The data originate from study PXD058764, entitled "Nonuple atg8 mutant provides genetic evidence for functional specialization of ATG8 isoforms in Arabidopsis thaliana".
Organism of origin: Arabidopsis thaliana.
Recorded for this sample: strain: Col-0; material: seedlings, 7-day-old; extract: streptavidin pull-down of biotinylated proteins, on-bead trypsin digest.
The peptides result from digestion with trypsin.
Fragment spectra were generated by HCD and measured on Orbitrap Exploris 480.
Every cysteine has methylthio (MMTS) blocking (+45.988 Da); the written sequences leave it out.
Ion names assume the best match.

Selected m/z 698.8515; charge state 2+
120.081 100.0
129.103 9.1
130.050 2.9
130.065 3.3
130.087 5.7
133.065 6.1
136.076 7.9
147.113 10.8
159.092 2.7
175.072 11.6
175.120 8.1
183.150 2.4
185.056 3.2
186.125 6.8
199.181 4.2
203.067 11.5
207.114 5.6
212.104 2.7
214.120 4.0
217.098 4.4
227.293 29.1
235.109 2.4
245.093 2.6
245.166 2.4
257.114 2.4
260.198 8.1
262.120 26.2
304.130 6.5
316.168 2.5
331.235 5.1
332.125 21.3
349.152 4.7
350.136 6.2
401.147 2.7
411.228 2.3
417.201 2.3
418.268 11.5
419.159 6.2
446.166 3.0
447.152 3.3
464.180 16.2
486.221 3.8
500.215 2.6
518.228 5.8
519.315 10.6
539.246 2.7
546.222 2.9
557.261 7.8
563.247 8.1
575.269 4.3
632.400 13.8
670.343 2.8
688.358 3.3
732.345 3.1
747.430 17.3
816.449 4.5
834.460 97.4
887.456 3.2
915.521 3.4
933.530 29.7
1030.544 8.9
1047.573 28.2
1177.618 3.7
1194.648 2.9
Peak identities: y1+ +K 147.11; y2+ +L 260.20; y3+ +A 331.24; y4+ +S 418.27; y5+ +T 519.32; y6+ +L 632.40; y7+ +D 747.43; y8+ +S 834.46; y9+ +V 933.53; y10+ +N 1047.57; y11+ +F 1194.65; b2+ +DS 203.07; b3+ +F 350.14; b4+ +N 464.18; b5+ +V 563.25; y1-H2O+ 129.10; y1-NH3+ 130.09; y8-H2O+ 816.45; y9-H2O+ 915.52; y10-NH3+ 1030.54; y11-NH3+ 1177.62; b2-H2O+ 185.06; b3-H2O+ 332.13; b4-H2O+ 446.17; b4-NH3+ 447.15; b5-NH3+ 546.22; a2+ 175.07; internal-NV-CO 186.13; internal-SF-CO 207.11; internal-NV 214.12; internal-SF-H2O 217.10; internal-SF 235.11; internal-FN 262.12; internal-SFN 349.15; internal-SDLT 417.20; imm(F) 120.08
Peptide matches:
#1 DSFNVSDLTSALK: almost certain
Chemical formula: C60H97N15O23 | Monoisotopic mass: 1395.6882 Da | Bond coverage: 11 of 12 | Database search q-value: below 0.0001 | Order not shown by the fragments: D1-S2